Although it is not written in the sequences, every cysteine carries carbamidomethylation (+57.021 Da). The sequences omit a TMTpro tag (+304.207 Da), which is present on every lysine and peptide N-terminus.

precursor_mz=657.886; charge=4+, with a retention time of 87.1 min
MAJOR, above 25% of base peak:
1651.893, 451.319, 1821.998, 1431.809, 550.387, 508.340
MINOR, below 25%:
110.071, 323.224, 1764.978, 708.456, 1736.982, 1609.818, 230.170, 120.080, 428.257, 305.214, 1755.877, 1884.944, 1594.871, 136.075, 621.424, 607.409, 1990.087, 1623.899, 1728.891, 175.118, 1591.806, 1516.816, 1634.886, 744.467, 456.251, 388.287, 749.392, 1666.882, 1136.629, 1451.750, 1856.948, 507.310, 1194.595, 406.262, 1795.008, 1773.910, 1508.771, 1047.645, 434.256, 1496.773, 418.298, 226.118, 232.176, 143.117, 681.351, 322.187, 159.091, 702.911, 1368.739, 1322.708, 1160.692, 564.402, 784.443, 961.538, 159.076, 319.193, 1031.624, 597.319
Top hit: TTLTGLRPGTEYGIGVSAVK
Estimated probability: 99%
Mods: only the fixed ones
Monoisotopic mass: 2627.5143 Da
Explained intensity: 57%
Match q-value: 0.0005
Protein: Tenascin (Tnc, Q80YX1)
Observed mass: 2627.515 Da
Peak labels:
136.08	immonium Y
159.08	internal-TG
305.21	whole tag
406.26	b1
451.32	y1
507.31	b2
550.39	y2
621.42	y3
708.46	y4
1047.65	b7
1431.81	b11
1594.87	b12
1623.90	a13
1651.89	b13
1736.98	a14
1764.98	b14
1822.00	b15
1990.09	b17-H2O

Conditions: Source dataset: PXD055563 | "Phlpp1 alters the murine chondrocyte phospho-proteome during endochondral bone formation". The sample originates from Mus musculus. Recorded for this sample: material: chondrocytes; extract: total protein (unenriched); fraction: 03. The digestion used trypsin. Instrument used: Orbitrap Fusion Lumos.